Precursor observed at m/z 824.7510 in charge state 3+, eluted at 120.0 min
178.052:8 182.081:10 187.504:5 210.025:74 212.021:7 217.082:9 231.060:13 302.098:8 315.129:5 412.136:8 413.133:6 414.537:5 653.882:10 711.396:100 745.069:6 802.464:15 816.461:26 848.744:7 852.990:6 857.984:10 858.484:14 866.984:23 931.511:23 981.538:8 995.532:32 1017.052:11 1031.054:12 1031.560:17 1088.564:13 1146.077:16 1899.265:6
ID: RVPELGGITRVQDPLTEQAN[Deamidated]DY
Chance of being right: 0.90
Could also be: none found
Modified residues: deamidation on N20
Formula: C106H170N30O38
Monoisotopic mass: 2471.2292 Da
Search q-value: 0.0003
Precursor neutral mass: 2471.231 Da
Marked peaks: 182.081 [y1], 412.136 [y3], 653.882 [b12++], 711.396 [b13++], 816.461 [b15++], 866.984 [b16++], 931.511 [b17++], 995.532 [b18++], 1031.054 [b19++], 1088.564 [b20++], 1146.077 [b21++], 857.984 [b16-H2O++], 858.484 [b16-NH3++], 231.060 [int(N[Deamidated]D)], 302.098 [int(AN[Deamidated]D)], 315.129 [int(QAN[Deamidated])], 1031.560 [b19++ isotope]

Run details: Species listed for the study: Leishmania tarentolae and Trypanosoma cruzi cruzi. The peptides result from digestion with trypsin. The measurements were made on Q Exactive.